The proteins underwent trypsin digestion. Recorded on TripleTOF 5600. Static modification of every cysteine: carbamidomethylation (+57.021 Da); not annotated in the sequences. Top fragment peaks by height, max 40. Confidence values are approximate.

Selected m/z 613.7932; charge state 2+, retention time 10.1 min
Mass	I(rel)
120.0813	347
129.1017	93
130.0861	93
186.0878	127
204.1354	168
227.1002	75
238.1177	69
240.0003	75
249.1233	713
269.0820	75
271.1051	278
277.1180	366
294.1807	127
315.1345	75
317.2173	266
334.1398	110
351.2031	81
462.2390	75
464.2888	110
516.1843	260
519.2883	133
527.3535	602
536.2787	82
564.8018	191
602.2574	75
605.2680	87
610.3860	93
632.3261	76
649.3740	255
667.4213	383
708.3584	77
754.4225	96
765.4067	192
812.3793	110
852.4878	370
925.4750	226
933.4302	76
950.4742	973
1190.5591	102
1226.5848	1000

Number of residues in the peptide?
Number of residues: 11.

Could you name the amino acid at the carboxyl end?
K = lysine.

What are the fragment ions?
204.1354 y2; 317.2173 y3; 527.3535 y5; 708.3584 y6; 950.4742 y9; 277.1180 b2; 334.1398 b3; 129.1017 y1-18; 130.0861 y1-17; 610.3860 y6-98; 667.4213 y7-98; 852.4878 y9-98; 933.4302 y9-17; 602.2574 b6-98; 925.4750 b9-98; 249.1233 a2; 564.8018 p-98^2; 1226.5848 p; 186.0878 internal GQ; 120.0813 immonium F

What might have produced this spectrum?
{"FEGQGT(+79.97)PLLGK": "very strong, 99%"}

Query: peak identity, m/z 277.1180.
m/z 277.1180, ion b2, the first 2 residues (FE), charge 1+.

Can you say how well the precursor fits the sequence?
A theoretical m/z of 613.7945 puts the error at -2.1 ppm.

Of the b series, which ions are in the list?
b2 and b3.